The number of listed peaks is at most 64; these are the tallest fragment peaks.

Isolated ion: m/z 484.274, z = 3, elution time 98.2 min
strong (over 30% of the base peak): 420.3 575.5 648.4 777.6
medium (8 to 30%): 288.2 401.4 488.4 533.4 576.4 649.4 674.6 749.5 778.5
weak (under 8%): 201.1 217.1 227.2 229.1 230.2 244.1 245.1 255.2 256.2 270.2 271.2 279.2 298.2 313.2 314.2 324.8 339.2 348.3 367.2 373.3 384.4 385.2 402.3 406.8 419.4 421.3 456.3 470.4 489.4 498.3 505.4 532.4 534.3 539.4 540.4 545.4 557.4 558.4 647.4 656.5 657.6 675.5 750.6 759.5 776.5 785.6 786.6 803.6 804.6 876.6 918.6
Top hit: [TMTpro]-DIDEVSSLLR
Assignment confidence: 0.99
Calculated mass: 1449.8000 Da | Matched intensity: 87% | Backbone bonds with an ion: 8 of 9 | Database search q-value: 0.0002 | Protein: T-complex protein 1 subunit theta (CCT8, P50990) | Organism: Homo sapiens | Order not fixed by the main ion series: L9-R10
Interpreted peaks: y2 (288.2), y3 (401.4), y4 (488.4), y5 (575.5), y6 (674.6), y7 (803.6), b1 (420.3), b2 (533.4), b3 (648.4), b4 (777.6), b5 (876.6), y2-H2O (270.2), y2-NH3 (271.2), y3-NH3 (384.4), y5-H2O (557.4), b4-H2O (759.5), a2 (505.4), a4 (749.5), b1+i (421.3), y4+i (489.4), b2+i (534.3), y5+i (576.4), b3+i (649.4), y6+i (675.5), b4+i (778.5), y7+i (804.6)

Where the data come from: The biological material was derived from Homo sapiens. The study examines how oxidative stress triggers dynein-driven perinuclear clustering of organelles and whether this changes dynein's protein interactions. Dynein was immunoprecipitated from human cells under oxidative stress and control conditions, and co-precipitated proteins were quantified by TMT multiplexing. Proteolysis was carried out with trypsin. For these measurements the instrument was Orbitrap Eclipse and fragmentation was done by HCD. Expect fragment mass errors of up to 0.5 m/z.